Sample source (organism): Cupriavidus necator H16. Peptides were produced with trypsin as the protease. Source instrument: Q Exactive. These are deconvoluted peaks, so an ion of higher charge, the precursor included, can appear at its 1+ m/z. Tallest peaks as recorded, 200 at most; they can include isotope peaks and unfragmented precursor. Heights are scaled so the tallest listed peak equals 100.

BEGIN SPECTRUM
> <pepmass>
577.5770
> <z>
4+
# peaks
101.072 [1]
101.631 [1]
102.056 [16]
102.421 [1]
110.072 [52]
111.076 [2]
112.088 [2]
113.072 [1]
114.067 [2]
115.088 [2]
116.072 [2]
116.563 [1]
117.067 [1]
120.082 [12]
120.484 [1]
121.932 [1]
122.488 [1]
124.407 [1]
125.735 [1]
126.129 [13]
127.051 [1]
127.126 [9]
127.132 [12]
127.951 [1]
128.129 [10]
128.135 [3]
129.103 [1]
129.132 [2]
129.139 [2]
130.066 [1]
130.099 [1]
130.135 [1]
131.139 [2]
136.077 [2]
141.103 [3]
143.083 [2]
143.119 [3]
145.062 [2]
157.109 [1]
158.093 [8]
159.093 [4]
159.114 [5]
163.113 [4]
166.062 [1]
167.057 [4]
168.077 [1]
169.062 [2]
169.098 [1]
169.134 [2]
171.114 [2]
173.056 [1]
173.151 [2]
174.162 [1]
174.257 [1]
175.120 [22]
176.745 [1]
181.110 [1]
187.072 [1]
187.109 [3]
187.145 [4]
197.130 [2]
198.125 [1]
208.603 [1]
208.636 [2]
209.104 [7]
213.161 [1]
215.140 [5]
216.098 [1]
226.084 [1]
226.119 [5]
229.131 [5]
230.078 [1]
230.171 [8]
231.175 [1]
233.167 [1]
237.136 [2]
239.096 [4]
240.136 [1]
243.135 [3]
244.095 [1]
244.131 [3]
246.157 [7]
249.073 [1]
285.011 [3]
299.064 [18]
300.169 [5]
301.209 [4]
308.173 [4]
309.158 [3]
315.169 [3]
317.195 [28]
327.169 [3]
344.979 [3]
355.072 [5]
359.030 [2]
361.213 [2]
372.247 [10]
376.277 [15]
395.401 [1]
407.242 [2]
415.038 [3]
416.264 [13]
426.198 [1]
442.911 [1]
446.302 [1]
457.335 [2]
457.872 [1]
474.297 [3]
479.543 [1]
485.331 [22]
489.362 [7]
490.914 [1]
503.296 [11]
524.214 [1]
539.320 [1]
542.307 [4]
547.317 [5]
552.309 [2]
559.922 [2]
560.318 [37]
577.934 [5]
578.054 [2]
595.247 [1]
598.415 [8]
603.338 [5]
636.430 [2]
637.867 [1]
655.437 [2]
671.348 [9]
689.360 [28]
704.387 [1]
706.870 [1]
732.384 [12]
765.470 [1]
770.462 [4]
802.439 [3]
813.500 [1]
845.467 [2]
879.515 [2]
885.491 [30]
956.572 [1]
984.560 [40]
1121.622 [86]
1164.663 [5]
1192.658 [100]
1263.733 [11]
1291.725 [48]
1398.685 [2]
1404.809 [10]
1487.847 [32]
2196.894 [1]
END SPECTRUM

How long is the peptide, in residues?
21 residues long.

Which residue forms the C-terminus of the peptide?
R, that is, arginine.

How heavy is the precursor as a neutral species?
2306.279 Da. Working: subtract the proton mass 1.00728 from the m/z, then multiply by 4.

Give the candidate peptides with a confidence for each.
{"(+229.16)-AALIGDDVHAVLTLEGSVAAR": "99%"}

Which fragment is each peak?
1192.658 b10; 1121.622 b9; 110.072 immonium H; 1291.725 b11; 984.560 b8; 560.318 y6; 1487.847 b13-18; 885.491 b7; 317.195 y3; 689.360 y7; 485.331 b3; 175.120 y1; 102.056 immonium E; 416.264 y4; 126.129 tag reporter; 127.132 tag reporter; 503.296 y5; 1263.733 a11; 372.247 b2; 128.129 tag reporter; 1404.809 b12; 671.348 y7-18; 127.126 tag reporter; 598.415 b4; 230.171 intact tag; 158.093 y1-17; 246.157 y2; 209.104 internal HA; 159.114 internal SV-28; 1164.663 a10; 226.119 internal GSV-18; 300.169 y3-17; 229.131 y2-17; 215.140 internal LT; 187.145 internal LT-28; 308.173 internal VHA; 301.209 b1; 770.462 b6; 542.307 y6-18; 244.131 internal GSV; 128.135 tag reporter; 187.109 internal SV; 243.135 internal LE; 315.169 internal GSVA; 802.439 y8; 143.119 internal IG-28; 115.088 internal AA-28; 407.242 internal VHAV; 143.083 internal AA; 129.139 tag reporter; 171.114 internal IG; 111.076 immonium H M+1; 145.062 internal GS; 208.636 y4^2; 112.088 immonium R-17; 237.136 internal VH; 129.132 tag reporter; 655.437 b5; 169.062 internal EG-18; 552.309 b9-18^2; 131.139 tag reporter; 197.130 internal LT-18; 457.335 a3; 956.572 a8; 181.110 internal HA-28; 169.098 internal SV-18; 127.051 internal GS-18; 130.135 tag reporter; 187.072 internal EG; 117.067 internal GS-28; 213.161 internal VL; 157.109 y1-18; 231.175 intact tag M+1; 173.056 internal GD

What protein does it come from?
Argininosuccinate lyase (argH, Q0K7M0), residues 428 to 448.

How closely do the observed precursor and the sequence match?
The m/z should be 577.5772 in theory, so the error is -0.3 ppm.

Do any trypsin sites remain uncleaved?
Zero missed sites.

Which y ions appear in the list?
y1, y2, y3, y4, y5, y6, y7 and y8.